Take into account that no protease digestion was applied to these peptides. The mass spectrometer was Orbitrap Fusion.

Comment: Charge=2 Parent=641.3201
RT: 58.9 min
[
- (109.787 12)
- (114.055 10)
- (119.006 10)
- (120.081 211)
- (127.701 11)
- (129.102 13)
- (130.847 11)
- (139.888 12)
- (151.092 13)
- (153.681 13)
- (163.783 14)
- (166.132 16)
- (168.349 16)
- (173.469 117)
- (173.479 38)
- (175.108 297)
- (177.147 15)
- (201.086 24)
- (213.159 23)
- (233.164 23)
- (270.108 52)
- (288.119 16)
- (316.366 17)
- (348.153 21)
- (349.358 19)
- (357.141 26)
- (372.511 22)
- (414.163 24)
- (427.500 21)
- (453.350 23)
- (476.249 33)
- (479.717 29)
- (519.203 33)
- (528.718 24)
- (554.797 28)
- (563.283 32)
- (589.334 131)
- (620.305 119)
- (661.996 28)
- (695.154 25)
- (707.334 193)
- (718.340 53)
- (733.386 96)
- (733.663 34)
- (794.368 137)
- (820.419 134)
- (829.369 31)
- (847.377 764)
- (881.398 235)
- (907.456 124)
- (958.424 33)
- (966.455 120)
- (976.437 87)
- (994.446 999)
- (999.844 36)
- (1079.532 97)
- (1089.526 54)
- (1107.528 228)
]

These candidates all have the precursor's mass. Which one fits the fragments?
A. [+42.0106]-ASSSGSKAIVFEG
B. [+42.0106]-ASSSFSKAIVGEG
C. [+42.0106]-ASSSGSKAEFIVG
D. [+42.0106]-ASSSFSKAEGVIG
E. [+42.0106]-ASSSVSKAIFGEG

Candidate C.

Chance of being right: 0.99
Fragment ions: 114.055 -> b1, 120.081 -> F immonium, 175.108 -> y2, 201.086 -> b2, 213.159 -> int. IV, 270.108 -> b3-H2O, 288.119 -> b3, 348.153 -> int. AEF, 357.141 -> b4-H2O, 414.163 -> b5-H2O, 476.249 -> int. KAEF, 519.203 -> b6, 718.340 -> b8, 829.369 -> b9-H2O, 847.377 -> b9, 966.455 -> a10, 976.437 -> b10-H2O, 994.446 -> b10, 1079.532 -> a11, 1089.526 -> b11-H2O, 1107.528 -> b11